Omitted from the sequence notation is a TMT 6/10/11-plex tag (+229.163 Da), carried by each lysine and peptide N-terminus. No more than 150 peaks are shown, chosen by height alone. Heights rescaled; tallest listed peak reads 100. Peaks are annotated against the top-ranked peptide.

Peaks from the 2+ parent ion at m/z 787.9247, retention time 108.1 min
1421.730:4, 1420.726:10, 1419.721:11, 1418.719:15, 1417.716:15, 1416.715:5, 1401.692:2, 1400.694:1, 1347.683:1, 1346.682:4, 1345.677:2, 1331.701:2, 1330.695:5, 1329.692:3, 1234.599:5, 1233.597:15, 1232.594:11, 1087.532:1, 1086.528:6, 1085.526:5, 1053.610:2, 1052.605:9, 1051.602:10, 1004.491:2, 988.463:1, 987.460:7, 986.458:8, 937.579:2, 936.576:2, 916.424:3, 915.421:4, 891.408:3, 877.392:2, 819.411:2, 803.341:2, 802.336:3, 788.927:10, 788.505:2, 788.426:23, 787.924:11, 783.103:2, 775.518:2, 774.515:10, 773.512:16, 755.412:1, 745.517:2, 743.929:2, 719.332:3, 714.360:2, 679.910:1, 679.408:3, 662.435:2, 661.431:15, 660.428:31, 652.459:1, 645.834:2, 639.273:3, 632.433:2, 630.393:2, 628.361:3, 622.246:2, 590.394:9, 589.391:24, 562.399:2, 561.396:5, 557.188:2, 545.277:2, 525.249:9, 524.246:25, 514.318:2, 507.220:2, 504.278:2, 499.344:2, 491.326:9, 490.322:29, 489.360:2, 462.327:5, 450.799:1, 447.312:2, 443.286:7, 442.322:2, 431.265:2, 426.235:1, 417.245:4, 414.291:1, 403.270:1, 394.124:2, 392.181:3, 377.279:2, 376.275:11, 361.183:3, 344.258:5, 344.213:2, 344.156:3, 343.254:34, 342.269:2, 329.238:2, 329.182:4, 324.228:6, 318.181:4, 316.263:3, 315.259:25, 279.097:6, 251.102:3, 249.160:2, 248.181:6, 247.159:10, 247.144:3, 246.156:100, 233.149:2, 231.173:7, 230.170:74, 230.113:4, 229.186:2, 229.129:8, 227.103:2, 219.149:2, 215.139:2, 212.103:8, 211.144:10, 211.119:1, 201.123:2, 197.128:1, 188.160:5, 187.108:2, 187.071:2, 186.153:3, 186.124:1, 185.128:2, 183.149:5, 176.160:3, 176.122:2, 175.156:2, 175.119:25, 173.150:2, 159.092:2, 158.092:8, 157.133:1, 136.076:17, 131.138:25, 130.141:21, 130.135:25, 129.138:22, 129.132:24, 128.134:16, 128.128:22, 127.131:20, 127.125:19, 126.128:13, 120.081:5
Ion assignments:
immonium F	120.081
tag reporter	126.128
tag reporter	127.125
tag reporter	127.131
tag reporter	128.128
tag reporter	128.134
tag reporter	129.132
tag reporter	129.138
tag reporter	130.135
tag reporter	130.141
tag reporter	131.138
immonium Y	136.076
internal AL-28	157.133
y1-17	158.092
y1	175.119
y1 M+1	176.122
internal AL	185.128
internal DA	187.071
internal FV-28	219.149
y2-17	229.129
tag ion	230.170
tag ion M+1	231.173
y2	246.156
internal FV	247.144
y2 M+1	247.159
internal YD-28	251.102
internal YD	279.097
a1	315.259
a1 M+1	316.263
internal FVA	318.181
b1	343.254
y3-17	344.156
b1 M+1	344.258
y3	361.183
internal LYD	392.181
internal DYD	394.124
internal FVAL	431.265
a2	462.327
b2	490.322
b2 M+1	491.326
y4-17	507.220
y4	524.246
y4 M+1	525.249
internal YDYD	557.188
a3	561.396
a3 M+1	562.399
b3	589.391
b3 M+1	590.394
y5-17	622.246
a4	632.433
y5	639.273
b4	660.428
b4 M+1	661.431
b4 M+2	662.435
a5	745.517
b5	773.512
b5 M+1	774.515
b5 M+2	775.518
precursor^2	787.924
y6	802.336
y6 M+1	803.341
y7	915.421
y7 M+1	916.424
b6	936.576
b6 M+1	937.579
y8	986.458
y8 M+1	987.460
y8 M+2	988.463
b7	1051.602
b7 M+1	1052.605
b7 M+2	1053.610
y9	1085.526
y9 M+1	1086.528
y9 M+2	1087.532
y10	1232.594
y10 M+1	1233.597
y10 M+2	1234.599
b9	1329.692
b9 M+1	1330.695
b9 M+2	1331.701
Possible sequences: {"IFVALYDYDAR": "very strong, 99%"}
Elemental formula: C72[13C]4H112N15[15N]O20
Bond coverage: 10 of 10
Protein match: Tyrosine-protein kinase Src42A (Src42A, Q9V9J3)
Residues: 67-77
Protein's organism: Drosophila melanogaster
Order not shown by the fragments: none

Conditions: Derived from Drosophila melanogaster. Sample conditions: run type: fraction series; strain: w1118; material: thorax (skeletal muscle), male; mixed conditions: age 1 week and 8 weeks; fraction: 14. The sample was digested using trypsin. How were the spectra acquired? On Orbitrap Fusion, using HCD.